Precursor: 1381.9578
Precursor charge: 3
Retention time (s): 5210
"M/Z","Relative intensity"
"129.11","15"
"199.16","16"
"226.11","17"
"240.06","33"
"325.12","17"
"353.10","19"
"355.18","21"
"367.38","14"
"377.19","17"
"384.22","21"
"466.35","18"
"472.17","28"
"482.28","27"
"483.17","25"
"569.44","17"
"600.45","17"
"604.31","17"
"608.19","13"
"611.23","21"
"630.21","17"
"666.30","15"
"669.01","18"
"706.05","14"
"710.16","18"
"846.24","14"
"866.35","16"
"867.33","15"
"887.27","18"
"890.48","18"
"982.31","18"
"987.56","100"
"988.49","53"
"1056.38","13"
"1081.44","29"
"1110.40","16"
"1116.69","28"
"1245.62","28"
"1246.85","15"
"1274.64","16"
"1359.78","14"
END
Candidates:
* DDEESKGESEVSPQEQNQEQGSEPAAIEEPASQNITEK	60%
Ion assignments: 129.11 -> y1-H2O, 377.19 -> y3, 604.31 -> y5, 890.48 -> y8, 987.56 -> y9, 988.49 -> y9 M+1, 1116.69 -> y10, 1245.62 -> y11

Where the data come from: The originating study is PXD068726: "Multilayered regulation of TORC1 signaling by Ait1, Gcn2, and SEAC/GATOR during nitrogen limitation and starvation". Organism: Saccharomyces cerevisiae. The peptides come from proteins digested with trypsin. These spectra were measured on Orbitrap Fusion Lumos. Fragment tolerance: 0.5 m/z.